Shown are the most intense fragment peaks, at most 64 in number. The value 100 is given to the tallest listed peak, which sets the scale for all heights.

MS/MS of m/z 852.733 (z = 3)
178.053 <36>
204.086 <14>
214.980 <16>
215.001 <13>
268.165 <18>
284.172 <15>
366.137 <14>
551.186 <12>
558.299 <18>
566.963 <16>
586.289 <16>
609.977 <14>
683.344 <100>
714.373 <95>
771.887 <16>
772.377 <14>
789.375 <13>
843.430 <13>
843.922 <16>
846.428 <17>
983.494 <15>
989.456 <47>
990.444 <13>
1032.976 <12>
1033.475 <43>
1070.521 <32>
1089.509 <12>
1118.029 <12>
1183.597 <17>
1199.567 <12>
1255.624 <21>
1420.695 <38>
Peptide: GTYGLSC[Trioxidation]QRDPNTGRLNGESNLR
Chance of being right: 0.40
Not ruled out: another sequence or form 0.60
Ions assigned:
mz,ion
714.373,y13++
989.456,y17++
558.299,y10++
771.887,y14++
789.375,y7
1089.509,y19++
1118.029,y20++
1199.567,y21++
551.186,internal-C[Trioxidation]QRD
1032.976,y18++

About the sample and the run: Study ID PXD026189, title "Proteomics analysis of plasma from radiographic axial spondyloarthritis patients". Source species: Homo sapiens. Experimental condition: material: depleted plasma; time: baseline; treatment: none (pre-treatment); clinical group: axial spondyloarthritis, non-responder. The digest was prepared with trypsin. Measured on Q Exactive HF.